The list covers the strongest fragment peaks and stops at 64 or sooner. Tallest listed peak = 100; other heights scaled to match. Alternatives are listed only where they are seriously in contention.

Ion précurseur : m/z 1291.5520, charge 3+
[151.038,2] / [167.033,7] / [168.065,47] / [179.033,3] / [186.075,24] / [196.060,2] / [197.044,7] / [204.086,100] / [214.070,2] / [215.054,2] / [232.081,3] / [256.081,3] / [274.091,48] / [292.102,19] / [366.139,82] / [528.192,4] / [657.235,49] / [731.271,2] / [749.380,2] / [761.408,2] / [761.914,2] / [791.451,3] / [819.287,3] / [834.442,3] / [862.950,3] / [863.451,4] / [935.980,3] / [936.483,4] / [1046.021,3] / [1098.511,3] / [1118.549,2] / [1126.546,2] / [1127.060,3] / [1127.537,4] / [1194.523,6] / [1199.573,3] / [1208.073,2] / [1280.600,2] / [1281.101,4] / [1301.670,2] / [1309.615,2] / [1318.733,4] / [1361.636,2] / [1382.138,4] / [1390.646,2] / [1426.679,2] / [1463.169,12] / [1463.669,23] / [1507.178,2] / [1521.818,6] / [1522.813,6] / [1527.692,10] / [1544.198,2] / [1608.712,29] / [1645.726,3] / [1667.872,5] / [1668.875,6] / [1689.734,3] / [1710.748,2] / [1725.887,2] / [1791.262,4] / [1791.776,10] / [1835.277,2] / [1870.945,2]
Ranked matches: not identified
Precursor neutral mass: 3871.634 Da

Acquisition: The sample is from Homo sapiens. Experimental condition: material: ascites fluid; extract: anti-mesothelin immunoaffinity purified shed mesothelin, trypsin digest; fraction: fraction 3. The proteins had been digested by trypsin. Acquisition was done on Orbitrap Fusion.